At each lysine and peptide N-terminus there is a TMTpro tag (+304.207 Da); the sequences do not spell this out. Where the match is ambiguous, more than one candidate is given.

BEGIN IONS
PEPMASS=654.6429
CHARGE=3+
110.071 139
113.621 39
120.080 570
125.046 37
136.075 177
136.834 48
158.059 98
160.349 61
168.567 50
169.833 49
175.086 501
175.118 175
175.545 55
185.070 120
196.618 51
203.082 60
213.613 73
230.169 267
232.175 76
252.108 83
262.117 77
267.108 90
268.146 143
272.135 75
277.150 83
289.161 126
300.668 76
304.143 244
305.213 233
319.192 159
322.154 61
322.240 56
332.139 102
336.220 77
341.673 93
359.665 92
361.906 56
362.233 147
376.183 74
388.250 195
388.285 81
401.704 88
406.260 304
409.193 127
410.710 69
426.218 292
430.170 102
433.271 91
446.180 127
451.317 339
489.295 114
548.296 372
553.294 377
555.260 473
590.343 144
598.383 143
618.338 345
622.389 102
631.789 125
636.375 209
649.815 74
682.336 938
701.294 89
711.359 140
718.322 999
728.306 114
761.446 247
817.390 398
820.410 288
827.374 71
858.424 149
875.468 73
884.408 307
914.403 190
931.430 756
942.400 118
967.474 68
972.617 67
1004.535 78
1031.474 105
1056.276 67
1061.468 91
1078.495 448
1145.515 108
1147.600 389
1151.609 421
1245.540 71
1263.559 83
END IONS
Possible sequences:
  TM(+15.99)EW(+15.99)FNVYEHNR (good, 90%)
PTMs: oxidation on M2 and oxidation on W4
Error: +0.3 ppm
Bond coverage: 11 of 11
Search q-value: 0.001
Protein match: Myosin-binding protein C, fast-type (Mybpc2, Q5XKE0)
Residues: 971-982
Taxon: Mus musculus
Precursor neutral mass: 1960.907 Da
Ions assigned: 175.118 is y(1) | 289.161 is y(2) | 426.218 is y(3) | 213.613 is y(3)^2 | 555.260 is y(4) | 718.322 is y(5) | 359.665 is y(5)^2 | 817.390 is y(6) | 931.430 is y(7) | 1078.495 is y(8) | 406.260 is b(1) | 553.294 is b(2) | 682.336 is b(3) | 884.408 is b(4) | 1031.474 is b(5) | 1145.515 is b(6) | 272.135 is y(2)-NH3 | 409.193 is y(3)-NH3 | 701.294 is y(5)-NH3 | 914.403 is y(7)-NH3 | 1061.468 is y(8)-NH3 | 631.789 is y(9)-H2O^2 | 489.295 is b(2)-CH4SO | 618.338 is b(3)-CH4SO | 820.410 is b(4)-CH4SO | 967.474 is b(5)-CH4SO | 252.108 is int HN | 262.117 is int FN | 267.108 is int EH | 430.170 is int YEH | 110.071 is immonium H | 120.080 is immonium F | 136.075 is immonium Y | 305.213 is cleaved tag

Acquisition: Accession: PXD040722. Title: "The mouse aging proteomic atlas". This sample is of Mus musculus origin. The sample: strain: C57BL/6J; genotype: wild type; mixed in run: ages 6, 15, 24 and 30 months. The enzyme used for digestion was trypsin. For these measurements the instrument was Orbitrap Fusion Lumos.